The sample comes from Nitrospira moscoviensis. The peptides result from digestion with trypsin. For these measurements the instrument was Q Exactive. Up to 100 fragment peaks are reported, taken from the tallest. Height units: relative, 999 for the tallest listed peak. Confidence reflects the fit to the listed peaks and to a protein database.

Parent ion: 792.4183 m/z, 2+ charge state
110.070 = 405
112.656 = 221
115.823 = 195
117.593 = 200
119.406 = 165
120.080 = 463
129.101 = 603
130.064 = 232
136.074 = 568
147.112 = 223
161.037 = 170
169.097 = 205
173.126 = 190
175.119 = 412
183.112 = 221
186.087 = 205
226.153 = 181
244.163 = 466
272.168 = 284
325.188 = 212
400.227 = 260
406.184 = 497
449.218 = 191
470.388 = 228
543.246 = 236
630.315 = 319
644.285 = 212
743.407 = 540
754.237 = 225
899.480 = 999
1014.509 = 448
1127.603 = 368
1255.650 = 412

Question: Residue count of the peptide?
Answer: A total of 15 residues.

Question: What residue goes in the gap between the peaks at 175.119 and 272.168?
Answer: It works out to 97.049, which fits proline (P) (residue mass 97.053).

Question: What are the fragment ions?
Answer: 899.480 y8, 743.407 y6, 1014.509 y9, 175.119 y1, 1255.650 y12, 1127.603 y10, 630.315 y5, 272.168 y2, 400.227 y3, 183.112 b2-H2O, 186.087 QG internal, 173.126 a2

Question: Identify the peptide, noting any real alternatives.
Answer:
1. VTQGALDGVITEQPR (99%)

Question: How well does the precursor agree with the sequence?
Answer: theoretical_mz=792.4230; error=-6.0 ppm.

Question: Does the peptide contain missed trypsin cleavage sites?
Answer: Zero.

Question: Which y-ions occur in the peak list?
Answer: y1, y2, y3, y5, y6, y8, y9, y10 and y12.

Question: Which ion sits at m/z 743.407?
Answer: The identity of the m/z 743.407 peak is y6: the last 6 residues (ITEQPR), charge 1+.